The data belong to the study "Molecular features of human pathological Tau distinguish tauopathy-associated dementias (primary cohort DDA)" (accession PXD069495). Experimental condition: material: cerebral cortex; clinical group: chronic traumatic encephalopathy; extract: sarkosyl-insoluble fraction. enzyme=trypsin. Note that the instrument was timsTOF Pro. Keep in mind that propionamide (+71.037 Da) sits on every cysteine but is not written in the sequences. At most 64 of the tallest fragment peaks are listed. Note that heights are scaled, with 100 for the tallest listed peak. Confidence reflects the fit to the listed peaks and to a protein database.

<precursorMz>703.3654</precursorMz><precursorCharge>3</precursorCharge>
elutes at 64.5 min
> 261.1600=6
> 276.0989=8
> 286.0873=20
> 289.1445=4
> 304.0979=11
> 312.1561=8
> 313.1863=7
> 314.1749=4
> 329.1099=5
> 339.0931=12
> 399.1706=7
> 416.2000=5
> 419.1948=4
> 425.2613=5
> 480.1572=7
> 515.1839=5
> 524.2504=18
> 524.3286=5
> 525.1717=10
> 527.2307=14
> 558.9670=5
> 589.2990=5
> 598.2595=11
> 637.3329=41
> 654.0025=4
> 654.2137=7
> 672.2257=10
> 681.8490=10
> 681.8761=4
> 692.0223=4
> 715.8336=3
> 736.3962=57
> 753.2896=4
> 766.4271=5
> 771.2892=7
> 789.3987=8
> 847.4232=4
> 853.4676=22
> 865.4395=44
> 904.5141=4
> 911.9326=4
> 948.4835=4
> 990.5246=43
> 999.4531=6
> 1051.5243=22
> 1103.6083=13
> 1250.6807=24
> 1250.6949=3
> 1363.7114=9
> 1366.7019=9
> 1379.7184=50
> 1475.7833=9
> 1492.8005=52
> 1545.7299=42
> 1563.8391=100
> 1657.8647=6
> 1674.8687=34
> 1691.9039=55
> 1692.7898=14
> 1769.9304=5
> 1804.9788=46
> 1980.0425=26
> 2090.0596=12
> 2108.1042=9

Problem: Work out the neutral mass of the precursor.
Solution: 2107.074 Da, which is the difference m/z − 1.00728 multiplied by 3.

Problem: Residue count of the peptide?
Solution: Peptide length = 17 residues.

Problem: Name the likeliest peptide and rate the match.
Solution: ECLQALEFLHSNQVIHR
Estimated confidence: 0.99

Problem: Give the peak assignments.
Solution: internal FL (261.1600), a2 (276.0989), b2-H2O (286.0873), b2 (304.0979), internal LQA (313.1863), b3-H2O (399.1706), y3 (425.2613), y4 (524.3286), b4-H2O (527.2307), b5-H2O (598.2595), y11-NH3²⁺ (681.8490), y6 (766.4271), y7 (853.4676), y8 (990.5246), y9 (1103.6083), y10 (1250.6807), y11 (1379.7184), y12-NH3 (1475.7833), y12 (1492.8005), y13 (1563.8391), y14-NH3 (1674.8687), y14 (1691.9039), y15 (1804.9788)